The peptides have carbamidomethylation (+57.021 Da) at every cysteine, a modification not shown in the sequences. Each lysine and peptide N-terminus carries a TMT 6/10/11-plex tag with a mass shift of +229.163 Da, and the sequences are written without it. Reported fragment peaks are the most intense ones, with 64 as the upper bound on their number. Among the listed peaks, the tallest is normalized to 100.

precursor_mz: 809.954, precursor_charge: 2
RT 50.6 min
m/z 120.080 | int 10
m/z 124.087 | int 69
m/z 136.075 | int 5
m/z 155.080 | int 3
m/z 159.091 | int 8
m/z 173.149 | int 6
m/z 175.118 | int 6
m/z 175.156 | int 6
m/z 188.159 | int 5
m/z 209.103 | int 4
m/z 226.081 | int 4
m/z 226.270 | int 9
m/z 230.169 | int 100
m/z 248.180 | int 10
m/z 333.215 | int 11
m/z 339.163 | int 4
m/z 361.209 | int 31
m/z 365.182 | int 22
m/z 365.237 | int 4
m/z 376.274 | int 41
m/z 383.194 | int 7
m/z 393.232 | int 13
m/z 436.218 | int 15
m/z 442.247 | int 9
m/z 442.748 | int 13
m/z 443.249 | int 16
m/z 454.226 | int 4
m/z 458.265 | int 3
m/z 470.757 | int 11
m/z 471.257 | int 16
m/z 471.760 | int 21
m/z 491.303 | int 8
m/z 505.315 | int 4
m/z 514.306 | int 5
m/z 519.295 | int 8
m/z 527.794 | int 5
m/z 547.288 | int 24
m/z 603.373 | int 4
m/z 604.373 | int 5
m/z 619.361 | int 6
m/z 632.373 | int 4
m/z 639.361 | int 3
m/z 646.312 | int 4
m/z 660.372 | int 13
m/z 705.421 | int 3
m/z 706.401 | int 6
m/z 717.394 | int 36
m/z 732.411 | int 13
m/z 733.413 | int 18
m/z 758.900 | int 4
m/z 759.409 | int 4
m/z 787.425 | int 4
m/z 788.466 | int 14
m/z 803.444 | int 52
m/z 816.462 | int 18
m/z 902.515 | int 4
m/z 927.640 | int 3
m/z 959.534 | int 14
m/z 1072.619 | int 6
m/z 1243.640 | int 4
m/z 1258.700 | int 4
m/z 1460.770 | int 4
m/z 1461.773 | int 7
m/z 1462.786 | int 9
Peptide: MWLGVPSQDK 99%
PTMs: only the fixed ones | Calculated monoisotopic mass: 1617.8954 Da | Intensity explained: 55% | Cleavages seen: 8 of 9 | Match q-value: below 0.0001 | Protein: Exportin-6 (XPO6, Q96QU8) | Location: 75-84 | Protein's organism: Homo sapiens | Order not fixed by the main ion series: P6-S7
Interpreted peaks:
m/z 120.080 | int 10 | ion unknown
m/z 124.087 | int 69 | ion unknown
m/z 136.075 | int 5 | ion unknown
m/z 155.080 | int 3 | ion unknown
m/z 159.091 | int 8 | ion Imm-W
m/z 173.149 | int 6 | ion unknown
m/z 175.118 | int 6 | ion unknown
m/z 175.156 | int 6 | ion unknown
m/z 188.159 | int 5 | ion unknown
m/z 209.103 | int 4 | ion unknown
m/z 226.081 | int 4 | ion unknown
m/z 226.270 | int 9 | ion unknown
m/z 230.169 | int 100 | ion cleaved tag
m/z 248.180 | int 10 | ion unknown
m/z 333.215 | int 11 | ion a1
m/z 339.163 | int 4 | ion unknown
m/z 361.209 | int 31 | ion b1
m/z 365.182 | int 22 | ion unknown
m/z 365.237 | int 4 | ion unknown
m/z 376.274 | int 41 | ion y1
m/z 383.194 | int 7 | ion unknown
m/z 393.232 | int 13 | ion unknown
m/z 436.218 | int 15 | ion unknown
m/z 442.247 | int 9 | ion unknown
m/z 442.748 | int 13 | ion unknown
m/z 443.249 | int 16 | ion y6-NH3^2+
m/z 454.226 | int 4 | ion unknown
m/z 458.265 | int 3 | ion unknown
m/z 470.757 | int 11 | ion unknown
m/z 471.257 | int 16 | ion unknown
m/z 471.760 | int 21 | ion y7-NH3^2+
m/z 491.303 | int 8 | ion y2
m/z 505.315 | int 4 | ion unknown
m/z 514.306 | int 5 | ion unknown
m/z 519.295 | int 8 | ion a2
m/z 527.794 | int 5 | ion unknown
m/z 547.288 | int 24 | ion b2
m/z 603.373 | int 4 | ion unknown
m/z 604.373 | int 5 | ion unknown
m/z 619.361 | int 6 | ion y3
m/z 632.373 | int 4 | ion a3
m/z 639.361 | int 3 | ion unknown
m/z 646.312 | int 4 | ion unknown
m/z 660.372 | int 13 | ion b3
m/z 705.421 | int 3 | ion unknown
m/z 706.401 | int 6 | ion unknown
m/z 717.394 | int 36 | ion b4
m/z 732.411 | int 13 | ion unknown
m/z 733.413 | int 18 | ion unknown
m/z 758.900 | int 4 | ion unknown
m/z 759.409 | int 4 | ion unknown
m/z 787.425 | int 4 | ion unknown
m/z 788.466 | int 14 | ion a5
m/z 803.444 | int 52 | ion y5
m/z 816.462 | int 18 | ion b5
m/z 902.515 | int 4 | ion y6
m/z 927.640 | int 3 | ion unknown
m/z 959.534 | int 14 | ion y7
m/z 1072.619 | int 6 | ion y8
m/z 1243.640 | int 4 | ion b9
m/z 1258.700 | int 4 | ion y9
m/z 1460.770 | int 4 | ion unknown
m/z 1461.773 | int 7 | ion unknown
m/z 1462.786 | int 9 | ion unknown

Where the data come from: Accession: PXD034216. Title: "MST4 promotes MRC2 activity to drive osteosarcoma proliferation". The sample under study is from Homo sapiens. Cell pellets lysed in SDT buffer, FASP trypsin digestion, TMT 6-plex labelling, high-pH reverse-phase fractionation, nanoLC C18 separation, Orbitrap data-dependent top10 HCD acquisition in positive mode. Experimental condition: strain: SaOS-2; material: osteosarcoma cells; tmt mix: MST4 overexpression and empty vector control, three replicates each. The proteins underwent trypsin digestion. Note that the data were acquired on Orbitrap Fusion with HCD fragmentation.